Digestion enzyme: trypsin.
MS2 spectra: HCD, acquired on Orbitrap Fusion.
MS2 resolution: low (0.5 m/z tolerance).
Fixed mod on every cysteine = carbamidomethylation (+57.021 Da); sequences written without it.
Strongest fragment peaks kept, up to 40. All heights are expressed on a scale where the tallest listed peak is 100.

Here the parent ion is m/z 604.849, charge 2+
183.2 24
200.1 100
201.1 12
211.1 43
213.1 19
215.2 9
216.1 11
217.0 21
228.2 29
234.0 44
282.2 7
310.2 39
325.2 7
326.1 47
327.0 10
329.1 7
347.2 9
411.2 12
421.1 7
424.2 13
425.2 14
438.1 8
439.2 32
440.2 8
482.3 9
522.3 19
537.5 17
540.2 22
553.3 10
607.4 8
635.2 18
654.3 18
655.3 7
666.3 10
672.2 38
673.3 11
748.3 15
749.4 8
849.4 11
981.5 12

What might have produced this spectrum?
NIPLVPDILTN (high)

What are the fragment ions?
234.0 (y2); 347.2 (y3); 672.2 (y6); 981.5 (y9); 228.2 (b2); 325.2 (b3); 438.1 (b4); 537.5 (b5); 216.1 (y2-H2O); 217.0 (y2-NH3); 329.1 (y3-H2O); 654.3 (y6-H2O); 211.1 (b2-NH3); 421.1 (b4-NH3); 200.1 (a2); 673.3 (y6 iso1)